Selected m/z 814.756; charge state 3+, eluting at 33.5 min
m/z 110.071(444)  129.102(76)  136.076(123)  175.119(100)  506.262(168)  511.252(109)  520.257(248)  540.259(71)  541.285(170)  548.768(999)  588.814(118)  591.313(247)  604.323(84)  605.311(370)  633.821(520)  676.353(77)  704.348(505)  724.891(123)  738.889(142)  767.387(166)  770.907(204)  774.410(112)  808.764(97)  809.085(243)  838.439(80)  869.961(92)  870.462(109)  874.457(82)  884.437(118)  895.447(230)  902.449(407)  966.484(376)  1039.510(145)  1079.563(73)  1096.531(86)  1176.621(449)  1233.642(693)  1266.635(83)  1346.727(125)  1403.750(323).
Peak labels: H immonium at 110.071 | Y immonium at 136.076 | y1 at 175.119 | b9-H2O++ at 511.252 | b9++ at 520.257 | b10-NH3++ at 540.259 | b5 at 541.285 | b10++ at 548.768 | y10++ at 588.814 | y5 at 604.323 | b11++ at 605.311 | b12++ at 633.821 | a6 at 676.353 | b6 at 704.348 | b14++ at 738.889 | y6 at 767.387 | y14++ at 770.907 | b15++ at 774.410 | prec-NH3+++ at 809.085 | b16++ at 838.439 | y16++ at 869.961 | y16++ iso1 at 870.462 | a8 at 874.457 | b8-H2O at 884.437 | y7 at 895.447 | b8 at 902.449 | y8 at 966.484 | b9 at 1039.510 | y9 at 1079.563 | b10 at 1096.531 | y10 at 1176.621 | y11 at 1233.642 | b12 at 1266.635 | y12 at 1346.727 | y13 at 1403.750
First choice: RNGNVYPTHGLGPIAQYMNLAR
Match confidence: high
Modifications: none | Formula: C107H168N34O30S | Calculated monoisotopic mass: 2441.2386 Da | Explained intensity: 92% | Bond coverage: 13 of 21 | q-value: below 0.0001 | Precursor neutral mass: 2441.246 Da

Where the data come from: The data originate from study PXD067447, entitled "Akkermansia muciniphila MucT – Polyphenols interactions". The sample was taken from Akkermansia muciniphila ATCC BAA-835. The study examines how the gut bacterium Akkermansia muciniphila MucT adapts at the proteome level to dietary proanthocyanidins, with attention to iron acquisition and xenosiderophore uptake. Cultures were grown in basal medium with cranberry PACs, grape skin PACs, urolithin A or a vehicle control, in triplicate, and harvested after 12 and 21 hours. Protease for the digest: trypsin. Run on Orbitrap Exploris 480, fragmented with HCD.